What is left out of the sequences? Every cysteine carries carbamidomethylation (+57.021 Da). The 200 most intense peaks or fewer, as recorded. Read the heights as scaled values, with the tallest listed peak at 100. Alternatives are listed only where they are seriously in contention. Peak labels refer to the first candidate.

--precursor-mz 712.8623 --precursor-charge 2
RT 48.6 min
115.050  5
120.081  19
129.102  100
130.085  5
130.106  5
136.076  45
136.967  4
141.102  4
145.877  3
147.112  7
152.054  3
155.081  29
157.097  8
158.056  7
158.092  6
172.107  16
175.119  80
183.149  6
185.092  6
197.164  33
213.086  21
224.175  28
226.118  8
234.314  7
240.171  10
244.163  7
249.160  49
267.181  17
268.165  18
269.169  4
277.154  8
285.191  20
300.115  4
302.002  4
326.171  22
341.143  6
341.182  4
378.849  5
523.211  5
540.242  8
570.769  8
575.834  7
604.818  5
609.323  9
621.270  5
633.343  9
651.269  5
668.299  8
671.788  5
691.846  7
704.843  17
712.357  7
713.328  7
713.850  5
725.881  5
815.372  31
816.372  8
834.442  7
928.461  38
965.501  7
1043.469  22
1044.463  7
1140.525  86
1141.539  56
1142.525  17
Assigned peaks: 175.119 y1 +R, 540.242 y4 +SYD, 668.299 y5 +Q, 815.372 y6 +F, 928.461 y7 +I, 1043.469 y8 +D, 1140.525 y9 +P, 570.769 y9++, 172.107 b1 +(+43.01)-K, 285.191 b2 +L, 158.092 y1-NH3, 523.211 y4-NH3, 651.269 y5-NH3, 267.181 b2-H2O, 268.165 b2-NH3, 185.092 internal PD-CO, 213.086 internal PD, 326.171 internal LPD, 120.081 F immonium, 136.076 Y immonium, 269.169 b2-NH3 isotope, 816.372 y6 isotope
ID: (+43.01)-KLPDIFQSYDR [0.99]
Modified residues: carbamylation on the N-terminus
Formula: C64H97N17O20
Calculated monoisotopic mass: 1423.7096 Da
Mass error: +0.3 ppm
Share of listed intensity explained: 48%
Bonds covered: 8 of 10
Residues whose order the peaks leave open: S8-D10

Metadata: Source organism: Homo sapiens. Recorded for this sample: material: lung tissue; clinical group: lung squamous cell carcinoma tumor; method: label-free LC-MS/MS, Q Exactive, basic reversed-phase fractionation; fraction: bRPLC fraction 01. Protease: trypsin. Fragmentation technique: HCD.